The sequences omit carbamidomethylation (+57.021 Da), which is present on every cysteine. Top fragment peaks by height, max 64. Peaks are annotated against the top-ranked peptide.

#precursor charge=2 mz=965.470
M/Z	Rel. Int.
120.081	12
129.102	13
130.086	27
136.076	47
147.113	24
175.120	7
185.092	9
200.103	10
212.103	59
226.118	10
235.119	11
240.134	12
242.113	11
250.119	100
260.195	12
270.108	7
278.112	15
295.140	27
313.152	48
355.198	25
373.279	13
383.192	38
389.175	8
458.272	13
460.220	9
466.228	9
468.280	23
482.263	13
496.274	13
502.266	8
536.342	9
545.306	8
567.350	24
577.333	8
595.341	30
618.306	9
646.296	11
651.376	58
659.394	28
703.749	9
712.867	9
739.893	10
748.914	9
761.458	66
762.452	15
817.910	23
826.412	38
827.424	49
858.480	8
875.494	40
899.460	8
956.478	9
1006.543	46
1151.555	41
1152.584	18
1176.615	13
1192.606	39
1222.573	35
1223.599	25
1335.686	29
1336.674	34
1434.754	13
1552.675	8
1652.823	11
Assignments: 147.113 = y1+ +K, 260.195 = y2+ +I, 373.279 = y3+ +L, 536.342 = y4+ +Y, 761.458 = y6+ +PQ, 875.494 = y7+ +N, 1006.543 = y8+ +M, 1192.606 = y9+ +W, 826.412 = y13++, 278.112 = b2+ +NY, 129.102 = y1-H2O+, 130.086 = y1-NH3+, 858.480 = y7-NH3+, 817.910 = y13-NH3++, 250.119 = a2+, 295.140 = int(PNT-H2O), 313.152 = int(PNT), 460.220 = int(PNTF), 502.266 = int(PQYL), 646.296 = int(PNTFW), 120.081 = Imm-F, 136.076 = Imm-Y
Likeliest peptide: NYPNTFWMNPQYLIK isolated at M+1
Posterior probability: 0.90
Mods: none; Chemical formula: C92H129N21O23S; Calculated monoisotopic mass: 1927.9291 Da; Intensity explained: 45%; Bond coverage: 9 of 14; Protein: Calpain-2 catalytic subunit (CAPN2, P17655); Taxon: Homo sapiens; Precursor neutral mass: 1928.925 Da (M+1 peak); Order not fixed by the main ion series: N1-Y2, P3-F6, P10-Q11

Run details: The biological source of the sample is Homo sapiens. Protein cleavage by trypsin. Fragmentation mode: HCD.